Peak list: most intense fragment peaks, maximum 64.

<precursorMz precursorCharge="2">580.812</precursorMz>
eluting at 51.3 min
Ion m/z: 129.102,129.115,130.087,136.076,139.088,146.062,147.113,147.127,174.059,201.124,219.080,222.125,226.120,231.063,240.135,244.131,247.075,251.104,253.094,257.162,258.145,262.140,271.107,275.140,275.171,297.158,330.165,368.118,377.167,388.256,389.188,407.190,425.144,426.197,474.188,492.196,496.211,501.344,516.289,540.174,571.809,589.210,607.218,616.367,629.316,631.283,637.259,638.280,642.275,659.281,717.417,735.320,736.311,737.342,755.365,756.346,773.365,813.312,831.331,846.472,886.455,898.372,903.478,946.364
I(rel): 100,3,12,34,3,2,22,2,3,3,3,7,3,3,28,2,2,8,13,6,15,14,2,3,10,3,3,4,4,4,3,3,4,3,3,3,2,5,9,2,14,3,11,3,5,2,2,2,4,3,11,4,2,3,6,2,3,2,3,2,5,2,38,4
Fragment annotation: 147.113 y1 +K; 275.171 y2 +Q; 388.256 y3 +I; 501.344 y4 +L; 616.367 y5 +D; 717.417 y6 +T; 903.478 y8 +GE; 516.289 y9++ +K; 258.145 b2 +EK; 773.365 b7; 886.455 b8 +I; 129.102 y1-H2O; 130.087 y1-NH3; 257.162 y2-H2O; 240.135 b2-H2O; 297.158 b3-H2O; 426.197 b4-H2O; 642.275 b6-H2O; 755.365 b7-H2O; 756.346 b7-NH3; 571.809 parent-H2O++; 330.165 TDL internal
First choice: EKGETDLIQK (high)
Calculated mass: 1159.6085 Da | Explained intensity: 62% | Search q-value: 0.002 | Protein match: Leucine-rich PPR motif-containing protein, mitochondrial (LRPPRC, P42704) | Protein positions: 867-876 | Observed mass: 1159.609 Da | Termini: one end was not made by the enzyme

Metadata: The sample was sourced from Homo sapiens. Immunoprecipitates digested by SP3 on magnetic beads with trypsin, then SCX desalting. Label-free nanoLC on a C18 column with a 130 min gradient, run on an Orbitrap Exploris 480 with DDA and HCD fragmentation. Digested with trypsin. MS instrument: Orbitrap Exploris 480 | fragmentation: HCD.